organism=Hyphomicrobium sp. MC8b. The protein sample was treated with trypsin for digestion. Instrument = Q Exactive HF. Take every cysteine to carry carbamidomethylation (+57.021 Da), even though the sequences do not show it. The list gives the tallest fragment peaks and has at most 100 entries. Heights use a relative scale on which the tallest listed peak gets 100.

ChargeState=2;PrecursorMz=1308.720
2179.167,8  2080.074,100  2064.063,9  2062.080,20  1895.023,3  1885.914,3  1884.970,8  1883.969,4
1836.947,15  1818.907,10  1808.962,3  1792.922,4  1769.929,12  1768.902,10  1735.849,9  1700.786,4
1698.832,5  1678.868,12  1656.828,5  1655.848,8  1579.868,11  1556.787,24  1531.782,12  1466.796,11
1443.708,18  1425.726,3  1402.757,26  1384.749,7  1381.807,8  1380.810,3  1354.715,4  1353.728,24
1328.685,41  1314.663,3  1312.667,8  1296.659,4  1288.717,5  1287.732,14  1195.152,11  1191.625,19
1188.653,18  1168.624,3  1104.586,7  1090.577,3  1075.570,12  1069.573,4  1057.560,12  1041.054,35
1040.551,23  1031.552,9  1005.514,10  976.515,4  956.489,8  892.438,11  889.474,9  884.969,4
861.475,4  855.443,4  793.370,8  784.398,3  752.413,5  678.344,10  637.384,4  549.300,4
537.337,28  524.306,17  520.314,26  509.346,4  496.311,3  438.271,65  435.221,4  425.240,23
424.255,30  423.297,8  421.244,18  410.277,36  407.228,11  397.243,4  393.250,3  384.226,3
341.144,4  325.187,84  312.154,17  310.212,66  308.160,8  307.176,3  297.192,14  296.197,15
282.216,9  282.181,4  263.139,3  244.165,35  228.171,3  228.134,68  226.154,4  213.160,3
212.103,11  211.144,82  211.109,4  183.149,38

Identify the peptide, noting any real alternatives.
INPLVPVDLVIDHSVIVDEFGTPK
Reliability: secure, 98%
Runners-up: -

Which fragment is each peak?
183.149: internal-PL-CO, 211.109: b_2-NH3, 211.144: internal-PL, 212.103: internal-NP, 213.160: internal-LV, 226.154: y_2-H2O, 228.134: b_2, 244.165: y_2, 296.197: internal-VPV, 297.192: a_3, 307.176: b_3-H2O, 308.160: b_3-NH3, 310.212: internal-PLV, 312.154: internal-PVD, 325.187: b_3, 384.226: y_4-H2O, 410.277: a_4, 421.244: b_4-NH3, 424.255: internal-NPLV, 425.240: internal-PVDL, 438.271: b_4, 509.346: a_5, 520.314: b_5-NH3, 524.306: internal-PVDLV, 537.337: b_5, 549.300: y_5, 678.344: y_6, 793.370: y_7, 884.969: y_16²⁺, 892.438: y_8, 1005.514: y_9, 1031.552: y_19-H2O²⁺, 1040.551: y_19²⁺, 1041.054: y_19²⁺ isotope, 1104.586: y_10, 1191.625: y_11, 1195.152: y_22²⁺, 1328.685: y_12, 1443.708: y_13, 1556.787: y_14, 1655.848: y_15, 1883.969: y_17, 1884.970: y_17 isotope, 2062.080: y_19-H2O, 2080.074: y_19, 2179.167: y_20
Another precursor seems to contribute: ANVPAGDVSEVILGQVLTAAQGQGPAR (2+), giving 855.443: y_9, 956.489: y_10, 1069.573: y_11, 1353.728: y_14, 1466.796: y_15, 1895.023: y_19